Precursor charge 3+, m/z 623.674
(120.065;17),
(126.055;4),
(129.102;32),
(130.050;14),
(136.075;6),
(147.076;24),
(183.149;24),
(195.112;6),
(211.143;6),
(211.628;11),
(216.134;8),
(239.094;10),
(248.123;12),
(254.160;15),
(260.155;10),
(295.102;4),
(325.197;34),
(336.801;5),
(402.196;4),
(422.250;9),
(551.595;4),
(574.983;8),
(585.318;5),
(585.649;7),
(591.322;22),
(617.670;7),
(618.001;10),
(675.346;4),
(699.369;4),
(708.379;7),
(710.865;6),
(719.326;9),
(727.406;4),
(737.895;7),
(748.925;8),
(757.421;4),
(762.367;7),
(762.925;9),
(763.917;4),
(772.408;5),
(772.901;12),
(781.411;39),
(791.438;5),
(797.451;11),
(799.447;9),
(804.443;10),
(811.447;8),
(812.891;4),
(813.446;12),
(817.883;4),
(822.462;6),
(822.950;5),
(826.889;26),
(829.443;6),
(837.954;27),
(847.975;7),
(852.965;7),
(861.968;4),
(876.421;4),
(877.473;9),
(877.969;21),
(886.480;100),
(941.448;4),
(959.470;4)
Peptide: PPISGGGYRARPAKAAATQ
Chance of being right: 90%
Alternative assignments: none
PTMs: none | Backbone bonds with an ion: 7 of 18 | Taxon: Homo sapiens | Order not shown by the fragments: G5-R11, P12-A17
Peak annotations: y1-NH3 = 130.050; Y immonium = 136.075; y1 = 147.076; PI-CO internal = 183.149; b2 = 195.112; PI internal = 211.143; y2 = 248.123; RP internal = 254.160; ARP internal = 325.197; y18+++ = 591.322; parent-H2O+++ = 617.670; parent-NH3+++ = 618.001; y15++ = 737.895; y8 = 757.421; y16-H2O++ = 772.408; y16-NH3++ = 772.901; y16++ = 781.411; b17++ = 811.447; y17-NH3++ = 829.443; y17++ = 837.954; b18-H2O++ = 852.965; b18++ = 861.968; y18-H2O++ = 877.473; y18-NH3++ = 877.969; y18++ = 886.480

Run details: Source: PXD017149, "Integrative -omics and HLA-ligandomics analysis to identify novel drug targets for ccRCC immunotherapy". The sample was sourced from Homo sapiens. Sample details: material: tumor tissue; clinical group: clear cell renal cell carcinoma; extract: HLA class II peptides (Tü39 and L243 immunoprecipitation). The analysis was done without digesting the sample with a protease. Instrument used: LTQ Orbitrap. Fragmentation used: HCD.